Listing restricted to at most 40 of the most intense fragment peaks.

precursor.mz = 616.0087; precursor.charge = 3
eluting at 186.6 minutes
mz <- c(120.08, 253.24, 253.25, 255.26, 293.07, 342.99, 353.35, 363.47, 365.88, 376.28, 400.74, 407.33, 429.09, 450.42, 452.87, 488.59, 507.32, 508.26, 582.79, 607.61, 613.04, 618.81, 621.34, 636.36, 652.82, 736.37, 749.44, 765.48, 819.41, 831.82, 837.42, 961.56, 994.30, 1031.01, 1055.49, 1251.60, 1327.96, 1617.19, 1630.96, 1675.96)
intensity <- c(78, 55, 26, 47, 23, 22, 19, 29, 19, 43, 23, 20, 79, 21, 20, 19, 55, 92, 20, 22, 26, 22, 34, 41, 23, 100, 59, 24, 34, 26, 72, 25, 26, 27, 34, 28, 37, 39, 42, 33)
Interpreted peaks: y1 at 376.28 | y2 at 507.32 | y3 at 636.36 | y4 at 749.44 | b2 at 508.26 | b3 at 621.34 | b4 at 736.37 | b5 at 837.42 | b5-H2O at 819.41 | imm. F at 120.08
Peptide matches:
1. [TMT6plex]-DYIDTFLIEMK[TMT6plex] [confident, 99%]
Calculated monoisotopic mass: 1845.0000 Da
Mass error: +2.3 ppm
Share of listed intensity explained: 41%
Bond coverage: 8 of 10
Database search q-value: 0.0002
Measured neutral mass: 1845.004 Da

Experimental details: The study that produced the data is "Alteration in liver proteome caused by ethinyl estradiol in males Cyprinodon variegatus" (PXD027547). The sample is from Cyprinodon variegatus. Sample details: run type: fraction series; material: liver; sex: male; TMT mix: 5 ethinyl estradiol 100 ng/L pools and 5 solvent control (DMSO) pools; time: 7 days exposure. The protease here was trypsin. Analysis was carried out on LTQ Orbitrap Elite.